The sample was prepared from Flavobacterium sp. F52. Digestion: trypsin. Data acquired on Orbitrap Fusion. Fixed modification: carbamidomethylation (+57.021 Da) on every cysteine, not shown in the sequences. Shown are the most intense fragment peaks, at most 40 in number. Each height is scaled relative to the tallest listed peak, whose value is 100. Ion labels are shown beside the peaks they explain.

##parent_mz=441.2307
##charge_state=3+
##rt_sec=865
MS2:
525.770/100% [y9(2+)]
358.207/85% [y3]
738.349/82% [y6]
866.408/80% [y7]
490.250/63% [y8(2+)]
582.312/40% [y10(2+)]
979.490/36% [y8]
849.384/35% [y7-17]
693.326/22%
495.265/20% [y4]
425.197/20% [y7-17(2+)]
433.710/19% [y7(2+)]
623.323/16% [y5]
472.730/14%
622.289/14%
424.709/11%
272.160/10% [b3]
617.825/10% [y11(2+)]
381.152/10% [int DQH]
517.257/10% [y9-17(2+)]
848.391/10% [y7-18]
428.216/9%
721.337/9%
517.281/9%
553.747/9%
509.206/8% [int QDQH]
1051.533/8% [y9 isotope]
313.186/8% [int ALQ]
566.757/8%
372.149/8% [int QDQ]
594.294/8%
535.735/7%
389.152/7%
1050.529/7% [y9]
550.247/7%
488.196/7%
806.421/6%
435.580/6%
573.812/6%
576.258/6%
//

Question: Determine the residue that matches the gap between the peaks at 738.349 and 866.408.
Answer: They sit 128.059 apart, and that matches glutamine (Q) (residue mass 128.059).

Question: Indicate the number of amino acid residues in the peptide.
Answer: A total of 12 residues.

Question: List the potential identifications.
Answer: {"SAIALQDQHPNK": "very strong"}

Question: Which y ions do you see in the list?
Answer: y3, y4, y5, y6, y7, y8, y9, y10 and y11.